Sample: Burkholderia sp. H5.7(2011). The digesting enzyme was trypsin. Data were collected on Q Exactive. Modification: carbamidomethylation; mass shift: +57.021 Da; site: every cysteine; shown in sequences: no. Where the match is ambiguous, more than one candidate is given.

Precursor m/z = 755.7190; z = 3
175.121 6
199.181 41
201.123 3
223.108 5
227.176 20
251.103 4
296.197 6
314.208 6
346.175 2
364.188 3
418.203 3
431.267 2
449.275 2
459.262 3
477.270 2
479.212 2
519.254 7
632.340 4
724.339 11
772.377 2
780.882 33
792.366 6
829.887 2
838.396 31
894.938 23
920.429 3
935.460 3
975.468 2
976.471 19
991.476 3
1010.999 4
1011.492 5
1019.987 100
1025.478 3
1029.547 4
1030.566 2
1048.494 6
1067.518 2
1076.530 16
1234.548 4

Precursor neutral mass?
With 1.00728 as the proton mass, (m/z − 1.00728) × 3 = 2264.135 Da.

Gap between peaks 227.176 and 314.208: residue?
Gap of 87.032 observed, consistent with residue mass 87.032 for serine (S).

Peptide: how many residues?
Residue count: 21.

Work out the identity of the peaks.
175.121 → y1
199.181 → a2
201.123 → internal-LS
223.108 → internal-SY-28
227.176 → b2
251.103 → internal-SY
296.197 → b3-18
314.208 → b3
346.175 → internal-LSY-18
364.188 → internal-LSY
418.203 → y4
449.275 → a4
459.262 → b4-18
477.270 → b4
479.212 → internal-SYID
519.254 → y5
632.340 → y6
724.339 → y14^2
772.377 → y15-17^2
780.882 → y15^2
792.366 → y7
829.887 → y16-17^2
838.396 → y16^2
894.938 → y17^2
920.429 → y8
976.471 → y18^2
991.476 → y9
1019.987 → y19^2
1048.494 → y10
1067.518 → y20-18^2
1076.530 → y20^2
1234.548 → y12

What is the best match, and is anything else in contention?
ILSYIDIGRGEGAQCLTGGER [0.99]

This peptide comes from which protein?
Acetaldehyde dehydrogenase 2 (acoD, A0AA88Z9Q3, Burkholderia cepacia), residues 354 to 374; it is shared, with other genes numbering 11.